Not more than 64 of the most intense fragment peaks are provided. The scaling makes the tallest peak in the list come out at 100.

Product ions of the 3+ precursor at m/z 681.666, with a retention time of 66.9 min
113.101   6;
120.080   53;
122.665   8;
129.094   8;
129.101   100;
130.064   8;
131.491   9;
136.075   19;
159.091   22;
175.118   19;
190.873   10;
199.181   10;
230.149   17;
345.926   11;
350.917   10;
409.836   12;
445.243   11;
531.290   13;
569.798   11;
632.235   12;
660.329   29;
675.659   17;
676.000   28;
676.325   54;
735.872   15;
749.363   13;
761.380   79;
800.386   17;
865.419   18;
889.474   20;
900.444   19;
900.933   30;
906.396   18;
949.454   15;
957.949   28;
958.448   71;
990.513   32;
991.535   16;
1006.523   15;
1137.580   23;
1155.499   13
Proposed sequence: KDAEEWFFTKTEELNR, probability 99%
PTMs: none; Chemical formula: C92H135N23O30; Backbone bonds with an ion: 11 of 15; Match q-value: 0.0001; Protein: Keratin, type I cytoskeletal 14 (KRT14, P02533); Measured neutral mass: 2041.976 Da; Stretches of unproven order: A3-E4, W6-F7, E13-N15
Ion assignments: 761.380 -> y6 | 120.080 -> F immonium | 990.513 -> y8 | 660.329 -> y5 | 957.949 -> y15^2 | 676.000 -> precursor-NH3^3 | 1137.580 -> y9 | 159.091 -> W immonium | 889.474 -> y7 | 900.444 -> y14^2 | 175.118 -> y1 | 906.396 -> b7 | 675.659 -> precursor-H2O^3 | 230.149 -> TK internal | 800.386 -> y12^2 | 735.872 -> y11^2 | 531.290 -> y4 | 445.243 -> y7^2

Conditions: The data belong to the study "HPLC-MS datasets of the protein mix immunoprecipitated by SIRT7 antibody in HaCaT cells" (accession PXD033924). This sample is of Homo sapiens origin. Experimental condition: strain: HaCaT; material: keratinocyte cell lysate; medium: DMEM with 10% fetal bovine serum. Protein digestion was performed with trypsin. Acquisition: HCD on Orbitrap Fusion.